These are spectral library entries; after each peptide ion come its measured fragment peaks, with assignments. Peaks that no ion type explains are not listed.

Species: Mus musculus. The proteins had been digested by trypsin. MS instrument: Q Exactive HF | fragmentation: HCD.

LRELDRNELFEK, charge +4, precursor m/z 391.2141
102.055 ... 14 "Imm-E"
120.081 ... 61 "Imm-F"
129.102 ... 41 "y1-H2O"
130.086 ... 34 "y1-NH3"
147.113 ... 53 "y1"
258.144 ... 23 "y2-H2O"
399.234 ... 11 "b3"
423.223 ... 35 "y3"
449.249 ... 45 "b7++"
504.763 ... 16 "b8-H2O++"
513.770 ... 100 "b8++"
How sure: 99%

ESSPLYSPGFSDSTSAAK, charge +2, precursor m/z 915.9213
136.075 ... 6 "Imm-Y"
147.113 ... 8 "y1"
183.149 ... 20 "internal PL-CO"
185.092 ... 5 "internal SP"
211.144 ... 27 "internal PL"
280.165 ... 8 "internal SPL-H2O"
286.102 ... 7 "b3-H2O"
298.175 ... 10 "internal SPL"
374.207 ... 14 "internal PLY"
376.219 ... 5 "y4"
383.155 ... 15 "b4-H2O"
461.239 ... 15 "internal SPLY"
486.254 ... 6 "a5"
496.240 ... 14 "b5-H2O"
514.249 ... 7 "b5"
534.253 ... 8 "y11++"
564.301 ... 15 "y6"
659.305 ... 7 "y13++"
679.319 ... 4 "y7"
746.338 ... 5 "b7-H2O"
755.364 ... 5 "y15-H2O++"
764.366 ... 15 "y15++"
766.360 ... 9 "y8"
970.452 ... 13 "y10"
1067.499 ... 100 "y11"
1136.516 ... 6 "y12-H2O"
1154.531 ... 61 "y12"
1299.577 ... 5 "y13-H2O"
1317.593 ... 27 "y13"
1527.724 ... 5 "y15"
How sure: 99%

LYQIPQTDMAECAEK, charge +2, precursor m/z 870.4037
101.071 ... 41 "Imm-Q"
129.102 ... 3 "y1-H2O"
136.076 ... 9 "Imm-Y"
147.113 ... 4 "y1"
214.155 ... 12 "internal QI-CO"
226.119 ... 6 "internal PQ"
242.150 ... 7 "internal QI"
249.159 ... 23 "a2"
277.154 ... 27 "b2"
292.129 ... 15 "internal YQ"
377.218 ... 3 "a3"
405.213 ... 87 "b3"
442.192 ... 5 "internal PQTD"
450.202 ... 3 "y4"
490.302 ... 4 "a4"
518.296 ... 5 "b4"
579.246 ... 4 "y5"
611.757 ... 16 "y11++"
650.286 ... 4 "y6"
781.319 ... 7 "y7"
896.351 ... 4 "y8"
997.397 ... 7 "y9"
1125.458 ... 3 "y10"
1204.495 ... 5 "y11-H2O"
1222.508 ... 100 "y11"
1335.590 ... 9 "y12"
How sure: 99%